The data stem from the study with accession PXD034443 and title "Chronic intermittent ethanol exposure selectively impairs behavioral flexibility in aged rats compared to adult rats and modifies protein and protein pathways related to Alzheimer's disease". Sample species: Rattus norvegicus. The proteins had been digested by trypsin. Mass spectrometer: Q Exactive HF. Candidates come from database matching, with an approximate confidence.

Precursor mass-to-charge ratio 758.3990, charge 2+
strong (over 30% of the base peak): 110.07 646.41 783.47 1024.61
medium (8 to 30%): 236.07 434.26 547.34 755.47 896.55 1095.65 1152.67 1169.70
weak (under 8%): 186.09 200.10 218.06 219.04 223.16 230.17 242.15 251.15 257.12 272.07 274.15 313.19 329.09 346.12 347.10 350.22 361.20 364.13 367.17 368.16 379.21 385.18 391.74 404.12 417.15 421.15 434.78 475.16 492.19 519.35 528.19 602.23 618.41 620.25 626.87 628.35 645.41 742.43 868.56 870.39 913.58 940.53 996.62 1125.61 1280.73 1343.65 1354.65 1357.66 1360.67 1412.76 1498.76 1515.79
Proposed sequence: [TMTpro]-EIVHIQAGQC[Carbamidomethyl]G [tentative] / [TMTpro]-EIVHLQAGQC[Carbamidomethyl]G [tentative]
I/L variants: identical fragment masses.
Measured neutral mass: 1514.783 Da
Matched peaks, assuming the first:
  783.47 b4
  646.41 b3
  110.07 immonium H
  1024.61 b6
  896.55 b5
  547.34 b2
  755.47 a4
  236.07 y2
  1095.65 b7
  1152.67 b8
  434.26 b1
  1280.73 b9
  996.62 a6
  1515.79 precursor
  257.12 int. QAG
  346.12 y3-H2O
  870.39 y8
  618.41 a3
  868.56 a5
  186.09 int. GQ
  242.15 int. IQ
  404.12 y4-NH3
  519.35 a2
  385.18 int. QAGQ
  620.25 y6
  379.21 int. HIQ
  347.10 y3-NH3
  251.15 int. HI
  492.19 y5
  364.13 y3
  350.22 int. IVH
  223.16 int. HI-CO
  417.15 int. AGQC[Carbamidomethyl]
  200.10 int. QA
  313.19 int. IQA
  475.16 y5-NH3
  218.06 y2-H2O
  421.15 y4